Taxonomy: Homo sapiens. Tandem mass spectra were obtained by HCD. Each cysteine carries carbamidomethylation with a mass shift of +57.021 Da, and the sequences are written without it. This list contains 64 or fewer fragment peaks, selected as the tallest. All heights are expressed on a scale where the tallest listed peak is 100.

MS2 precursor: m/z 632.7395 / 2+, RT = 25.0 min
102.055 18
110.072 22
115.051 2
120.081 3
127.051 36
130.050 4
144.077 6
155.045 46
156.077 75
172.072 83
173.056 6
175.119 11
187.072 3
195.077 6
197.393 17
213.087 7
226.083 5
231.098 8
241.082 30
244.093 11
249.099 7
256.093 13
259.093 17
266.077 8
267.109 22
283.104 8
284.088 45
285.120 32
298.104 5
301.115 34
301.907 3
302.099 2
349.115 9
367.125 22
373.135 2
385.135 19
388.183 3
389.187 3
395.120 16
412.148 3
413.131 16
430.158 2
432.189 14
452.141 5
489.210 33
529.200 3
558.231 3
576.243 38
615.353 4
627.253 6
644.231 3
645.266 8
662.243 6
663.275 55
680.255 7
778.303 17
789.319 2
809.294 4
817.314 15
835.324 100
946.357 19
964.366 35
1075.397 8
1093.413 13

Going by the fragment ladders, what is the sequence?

For precursor m/z 632.7395 and charge 2+: neutral mass 1263.464 Da.

y series, C-terminal residue first, counted from water plus a proton (19.018):
y1 156.077: +137.059 = H
y2 285.120: +129.043 = E
y3 432.189: +147.069 = F
y4 489.210: +57.021 = G
y5 576.243: +87.033 = S
y6 663.275: +87.032 = S
y7 778.303: +115.028 = D
y8 835.324: +57.021 = G
y9 964.366: +129.042 = E
y10 1093.413: +129.047 = E
Last y ion to whole peptide (MH+): 171.06 = a gap that fits G + N (order open)

b-ion series, N-terminus onward, starting at 1.007 (a proton):
b2 172.072: +171.065 = a gap that fits G + N (order open)
b3 301.115: +129.043 = E
b4 430.158: +129.043 = E

These steps get as far as <gap 171.065>EEGDSSGFEH, leaving the gaps open.

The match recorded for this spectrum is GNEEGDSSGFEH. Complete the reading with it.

171.065 Da is GN, whose residues add up to 171.064.
The whole peptide comes to 1263.464 Da, against 1263.464 measured.

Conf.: very high
Peak annotations: y8 835.324, b2 172.072, y1 156.077, y6 663.275, b2-NH3 155.045, b3-NH3 284.088, y5 576.243, y9 964.366, b3 301.115, y4 489.210, y2 285.120, EE-H2O internal 241.082, imm. H 110.072, y2-H2O 267.109, y9-H2O 946.357, imm. E 102.055, EE internal 259.093, y7 778.303, b4-NH3 413.131, y8-H2O 817.314, y3 432.189, y10 1093.413, NE internal 244.093, y6-H2O 645.266, EE-CO internal 231.098, b3-H2O 283.104, y10-H2O 1075.397, a2 144.077, GD internal 173.056, NE-H2O internal 226.083, EG internal 187.072, b4-H2O 412.148, imm. F 120.081, y5-H2O 558.231, NEE internal 373.135, EGD internal 302.099, b4 430.158